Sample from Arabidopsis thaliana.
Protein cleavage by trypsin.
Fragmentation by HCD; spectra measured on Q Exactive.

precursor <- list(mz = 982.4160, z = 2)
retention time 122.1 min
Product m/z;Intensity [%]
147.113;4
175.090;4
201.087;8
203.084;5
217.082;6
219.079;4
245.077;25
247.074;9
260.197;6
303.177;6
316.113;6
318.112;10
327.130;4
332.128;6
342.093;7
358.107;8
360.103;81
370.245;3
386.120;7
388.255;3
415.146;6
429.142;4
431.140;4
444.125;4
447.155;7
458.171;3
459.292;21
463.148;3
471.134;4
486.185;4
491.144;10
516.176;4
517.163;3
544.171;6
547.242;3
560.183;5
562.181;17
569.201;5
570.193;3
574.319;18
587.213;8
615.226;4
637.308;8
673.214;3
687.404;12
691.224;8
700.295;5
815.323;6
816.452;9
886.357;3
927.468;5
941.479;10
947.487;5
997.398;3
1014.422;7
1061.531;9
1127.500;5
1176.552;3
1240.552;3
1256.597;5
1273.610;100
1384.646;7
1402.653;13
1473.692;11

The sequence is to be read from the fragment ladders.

The precursor ion (m/z 982.4160, charge 2+) has a neutral mass of 1962.817 Da.

y series, C-terminal end first, starting from the mass of water plus a proton (19.018):
y1 147.113: +128.095 = K
y2 260.197: +113.084 = L/I
y3 388.255: +128.058 = Q
y4 459.292: +71.037 = A
y5 574.319: +115.027 = D
y6 687.404: +113.085 = L/I
y7 816.452: +129.048 = E
y8 947.487: +131.035 = M
y9 1061.531: +114.044 = N
y10 1176.552: +115.021 = D
y11 1273.610: +97.058 = P
y12 1402.653: +129.043 = E
y13 1473.692: +71.039 = A
The gap from the last y ion to the whole peptide (MH+) is 490.13, which corresponds to a gap that this step does not resolve

b series (read from the N-terminus; start 1.007, a proton):
b2 245.077: +244.070 = a mass that would fit D + E, or M(+15.99) + P
b3 360.103: +115.026 = D
b4 491.144: +131.041 = M
b5 562.181: +71.037 = A
b6 691.224: +129.043 = E

Sequence with mass gaps: (244.070 Da)DMAEPDNMELDAQLK. Mass does not tell L from I, so L stands for either.

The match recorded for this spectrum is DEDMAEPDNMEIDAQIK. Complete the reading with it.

- DE: calculated 244.070, observed 244.070
Whole peptide: calculated 1962.819 Da, measured 1962.817.

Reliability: high
Annotation:
147.113	y1+
175.090	int MA-CO
201.087	int AE
203.084	int MA
217.082	a2+
219.079	int DM-CO
245.077	b2+
247.074	int DM
260.197	y2+
318.112	int DMA
327.130	int PDN
332.128	int MAE
342.093	b3-H2O+
360.103	b3+
370.245	y3-H2O+
388.255	y3+
447.155	int EDMA
458.171	int PDNM
459.292	y4+
463.148	a4+
491.144	b4+
544.171	b5-H2O+
562.181	b5+
574.319	y5+
587.213	int PDNME
637.308	y11++
673.214	b6-H2O+
687.404	y6+
691.224	b6+
700.295	int PDNMEI
816.452	y7+
947.487	y8+
1061.531	y9+
1176.552	y10+
1273.610	y11+
1384.646	y12-H2O+
1402.653	y12+
1473.692	y13+